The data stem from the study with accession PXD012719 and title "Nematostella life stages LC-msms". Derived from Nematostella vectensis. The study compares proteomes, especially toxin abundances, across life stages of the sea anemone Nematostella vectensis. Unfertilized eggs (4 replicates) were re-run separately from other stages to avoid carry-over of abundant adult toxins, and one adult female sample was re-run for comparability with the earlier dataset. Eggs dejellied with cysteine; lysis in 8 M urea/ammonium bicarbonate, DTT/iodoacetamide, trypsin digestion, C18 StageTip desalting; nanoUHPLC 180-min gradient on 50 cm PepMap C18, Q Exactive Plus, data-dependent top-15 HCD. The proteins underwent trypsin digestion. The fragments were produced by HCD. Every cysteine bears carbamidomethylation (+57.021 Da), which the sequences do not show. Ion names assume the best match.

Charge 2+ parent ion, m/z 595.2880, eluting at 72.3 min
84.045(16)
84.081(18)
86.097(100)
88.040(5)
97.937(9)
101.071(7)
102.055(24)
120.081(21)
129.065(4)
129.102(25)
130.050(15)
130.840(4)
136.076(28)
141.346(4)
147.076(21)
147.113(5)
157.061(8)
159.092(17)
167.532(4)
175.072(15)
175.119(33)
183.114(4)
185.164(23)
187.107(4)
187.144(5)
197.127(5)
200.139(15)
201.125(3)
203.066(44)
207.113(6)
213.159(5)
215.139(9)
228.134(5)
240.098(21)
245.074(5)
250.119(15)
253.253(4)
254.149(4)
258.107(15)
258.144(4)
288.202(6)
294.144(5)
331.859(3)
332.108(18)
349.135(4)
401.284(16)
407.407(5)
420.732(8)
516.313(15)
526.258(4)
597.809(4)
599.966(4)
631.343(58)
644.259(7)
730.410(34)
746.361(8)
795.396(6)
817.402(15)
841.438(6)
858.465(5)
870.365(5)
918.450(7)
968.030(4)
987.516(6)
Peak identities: y1 +R = 175.119 | y2 +L = 288.202 | y3 +I = 401.284 | y4 +D = 516.313 | y5 +D = 631.343 | y6 +V = 730.410 | y7 +Q = 858.465 | y8 +E = 987.516 | b2 +SD = 203.066 | b3 +E = 332.108 | y7-NH3 = 841.438 | y7-H2O(2+) = 420.732 | a2 = 175.072 | internal QV-CO = 200.139 | internal QV = 228.134 | internal EQ-H2O = 240.098 | internal DE = 245.074 | internal EQ = 258.107 | imm(E-H2O) = 84.045 | imm(L/I) = 86.097 | imm(D) = 88.040 | imm(Q) = 101.071 | imm(E) = 102.055
Proposed peptides:
- SDEQVDDILR - 99%
Modified residues: none; Chemical formula: C48H80N14O21; Calculated mass: 1188.5622 Da; Error: -0.7 ppm; Bond coverage: 8 of 9; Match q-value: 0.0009; Organism: Nematostella vectensis; Observed mass: 1188.561 Da; Termini: one end was not made by the enzyme; Residues the ladder does not order: S1-D2